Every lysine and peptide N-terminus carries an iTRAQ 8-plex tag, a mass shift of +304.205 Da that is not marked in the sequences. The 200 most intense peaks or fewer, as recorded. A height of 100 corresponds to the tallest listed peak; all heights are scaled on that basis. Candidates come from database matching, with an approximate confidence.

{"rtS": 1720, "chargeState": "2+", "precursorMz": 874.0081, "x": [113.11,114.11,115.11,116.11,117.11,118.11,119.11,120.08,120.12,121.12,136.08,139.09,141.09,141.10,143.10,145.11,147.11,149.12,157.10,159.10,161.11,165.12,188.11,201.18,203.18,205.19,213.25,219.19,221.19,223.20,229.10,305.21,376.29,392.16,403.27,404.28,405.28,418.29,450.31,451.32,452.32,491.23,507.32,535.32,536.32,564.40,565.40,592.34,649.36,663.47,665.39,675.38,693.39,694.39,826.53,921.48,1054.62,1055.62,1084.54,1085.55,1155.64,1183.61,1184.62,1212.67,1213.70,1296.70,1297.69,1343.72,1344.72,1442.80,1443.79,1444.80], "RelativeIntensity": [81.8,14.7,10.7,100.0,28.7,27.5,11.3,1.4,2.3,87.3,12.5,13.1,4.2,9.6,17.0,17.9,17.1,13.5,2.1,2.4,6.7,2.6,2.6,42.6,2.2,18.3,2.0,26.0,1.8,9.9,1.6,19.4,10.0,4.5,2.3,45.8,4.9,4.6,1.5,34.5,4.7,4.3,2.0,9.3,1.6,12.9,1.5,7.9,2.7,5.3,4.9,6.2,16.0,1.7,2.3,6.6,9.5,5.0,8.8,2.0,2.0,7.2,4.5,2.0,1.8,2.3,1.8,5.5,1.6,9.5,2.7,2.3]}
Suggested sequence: VMGTPMYVIK
Confidence: firm
PTMs: only the fixed ones; Molecular formula: C66[13C]14H135N17[15N]2O19S2; Monoisotopic mass: 1746.0033 Da; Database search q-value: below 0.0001; From protein: Eukaryotic translation elongation factor 2 (A0A3Q1G5K9); Position in protein: 776-785; Precursor neutral mass: 1746.002 Da
Assigned peaks:
mz,ion
116.11,reporter ion
121.12,reporter ion
113.11,reporter ion
404.28,b1
451.32,y1
117.11,reporter ion
118.11,reporter ion
305.21,tag ion
693.39,b4
114.11,reporter ion
564.40,y2
136.08,imm Y
119.11,reporter ion
115.11,reporter ion
376.29,a1
1054.62,y6
535.32,b2
1084.54,b7
592.34,b3
1183.61,b8
921.48,b6
675.38,b4-H2O
1343.72,y9
663.47,y3
1055.62,y6 isotope
405.28,b1 isotope
665.39,a4
452.32,y1 isotope
392.16,int. PMY
1184.62,b8 isotope
491.23,int. PMYV
826.53,y4
120.12,reporter ion
1296.70,b9
1085.55,b7 isotope
507.32,a2
694.39,b4 isotope
1344.72,y9 isotope
536.32,b2 isotope
229.10,int. PM
565.40,y2 isotope

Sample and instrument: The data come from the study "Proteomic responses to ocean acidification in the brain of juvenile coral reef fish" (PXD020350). Taxonomy: Acanthochromis polyacanthus. Sample details: material: whole brain; time: juvenile, 5 weeks old; extract: protein, tryptic peptides, SCX fractionated; mixed channels: control and elevated CO2 (short-term, long-term, inter-generational) for sensitive and tolerant parental phenotypes. The peptides come from proteins digested with trypsin. Which instrument? Q Exactive HF.